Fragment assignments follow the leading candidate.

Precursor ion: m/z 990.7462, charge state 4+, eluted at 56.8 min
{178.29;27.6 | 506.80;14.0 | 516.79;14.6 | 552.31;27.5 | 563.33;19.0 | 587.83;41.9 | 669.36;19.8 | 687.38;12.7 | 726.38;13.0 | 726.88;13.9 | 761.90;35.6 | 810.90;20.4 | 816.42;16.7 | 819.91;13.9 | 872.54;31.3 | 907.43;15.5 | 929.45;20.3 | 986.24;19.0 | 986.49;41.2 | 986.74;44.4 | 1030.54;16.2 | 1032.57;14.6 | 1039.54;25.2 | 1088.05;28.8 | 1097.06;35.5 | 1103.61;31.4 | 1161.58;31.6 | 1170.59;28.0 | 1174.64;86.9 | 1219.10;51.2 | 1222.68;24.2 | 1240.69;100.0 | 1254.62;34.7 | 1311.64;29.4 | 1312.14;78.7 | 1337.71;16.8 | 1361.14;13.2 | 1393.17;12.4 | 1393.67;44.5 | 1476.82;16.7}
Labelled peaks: none
Suggested sequence: unidentified

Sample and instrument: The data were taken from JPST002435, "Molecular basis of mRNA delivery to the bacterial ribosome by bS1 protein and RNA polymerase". Taxon: Escherichia coli. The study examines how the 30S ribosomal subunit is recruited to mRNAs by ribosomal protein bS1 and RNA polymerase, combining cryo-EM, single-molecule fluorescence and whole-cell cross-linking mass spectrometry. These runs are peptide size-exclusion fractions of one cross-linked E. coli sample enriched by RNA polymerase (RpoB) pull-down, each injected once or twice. Recorded for this sample: fraction: peptide SEC fraction 5. The proteins were cleaved with trypsin. These are HCD spectra acquired on Orbitrap Fusion Lumos.